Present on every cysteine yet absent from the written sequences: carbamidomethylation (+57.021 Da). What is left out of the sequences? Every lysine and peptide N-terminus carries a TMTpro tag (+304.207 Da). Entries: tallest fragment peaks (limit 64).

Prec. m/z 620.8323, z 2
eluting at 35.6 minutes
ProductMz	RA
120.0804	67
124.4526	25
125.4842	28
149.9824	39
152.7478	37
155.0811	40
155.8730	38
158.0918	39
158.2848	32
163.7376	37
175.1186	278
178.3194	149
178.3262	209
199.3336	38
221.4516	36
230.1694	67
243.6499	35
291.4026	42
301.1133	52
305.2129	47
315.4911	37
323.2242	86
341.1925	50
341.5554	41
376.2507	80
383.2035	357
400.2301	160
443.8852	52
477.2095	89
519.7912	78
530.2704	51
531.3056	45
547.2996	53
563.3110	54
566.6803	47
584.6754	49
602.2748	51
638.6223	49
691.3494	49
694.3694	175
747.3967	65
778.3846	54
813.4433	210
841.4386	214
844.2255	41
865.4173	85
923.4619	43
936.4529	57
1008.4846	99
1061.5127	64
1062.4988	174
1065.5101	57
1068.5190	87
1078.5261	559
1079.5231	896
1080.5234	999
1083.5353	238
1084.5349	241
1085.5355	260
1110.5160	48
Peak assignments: 175.1186 is y1, 400.2301 is y4, 547.2996 is y5, 691.3494 is y7, 778.3846 is y8, 865.4173 is y9, 376.2507 is b1, 694.3694 is b5, 841.4386 is b6, 158.0918 is y1-NH3, 383.2035 is y4-NH3, 530.2704 is y5-NH3, 813.4433 is a6, 120.0804 is imm F, 305.2129 is tag ion
What it could be:
* ASSSGFPGAR - secure
Modified residues: only the fixed ones | Molecular formula: C47[13C]7H86N14[15N]2O17 | Error: -2.6 ppm | Matched intensity: 26% | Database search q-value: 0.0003 | Species: Homo sapiens | Order not fixed by the main ion series: S4-G5, P7-A9

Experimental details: Source species: Homo sapiens. Sample details: strain: SK-N-BE(2)C; material: cells; medium: DMEM with 10% fetal bovine serum; mixed conditions: Regorafenib vs DMSO vehicle, DHODH shRNA knockdown vs LacZ control; fraction: fraction 7. The peptides come from proteins digested with trypsin. Instrument = Orbitrap Fusion Lumos; fragmentation = HCD.